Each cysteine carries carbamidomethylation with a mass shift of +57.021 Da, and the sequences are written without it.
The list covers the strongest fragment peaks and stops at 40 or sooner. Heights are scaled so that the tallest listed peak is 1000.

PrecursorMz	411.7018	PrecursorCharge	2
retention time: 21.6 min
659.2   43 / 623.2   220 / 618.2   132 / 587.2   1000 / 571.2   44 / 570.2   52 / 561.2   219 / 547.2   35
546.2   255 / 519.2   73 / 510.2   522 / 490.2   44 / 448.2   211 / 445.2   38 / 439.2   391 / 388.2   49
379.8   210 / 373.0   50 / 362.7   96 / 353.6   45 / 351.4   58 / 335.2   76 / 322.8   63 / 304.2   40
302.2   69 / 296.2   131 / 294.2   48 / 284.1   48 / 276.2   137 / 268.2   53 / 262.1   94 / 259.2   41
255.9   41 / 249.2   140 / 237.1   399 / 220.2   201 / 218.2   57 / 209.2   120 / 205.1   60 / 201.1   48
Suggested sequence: GGM[Oxidation]ILCR
Estimated confidence: 90%
Elemental formula: C32H59N11O10S2 | Error: +0.3 ppm | Explained intensity: 11% | Cleavages seen: 3 of 6 | Source protein: Serine hydroxymethyltransferase (glyA, P39148) | Location: 233-239 | Precursor neutral mass: 821.389 Da | Order not fixed by the main ion series: G1-M3, C6-R7
Fragment assignments: 262.1: b3; 335.2: y2; 448.2: y3; 561.2: y4

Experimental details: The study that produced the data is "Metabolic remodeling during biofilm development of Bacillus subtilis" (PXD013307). The sample is from Bacillus subtilis subsp. subtilis NCIB 3610 = ATCC 6051 = DSM 10. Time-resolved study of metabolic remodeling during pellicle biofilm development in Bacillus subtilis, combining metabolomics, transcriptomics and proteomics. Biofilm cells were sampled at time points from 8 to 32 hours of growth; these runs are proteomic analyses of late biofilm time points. Conditions of this sample: strain: NCIB 3610; material: pellicle biofilm cells; time: 28 h. Digestion: trypsin. Which fragmentation method? HCD. MS2 resolution: low (0.5 m/z tolerance).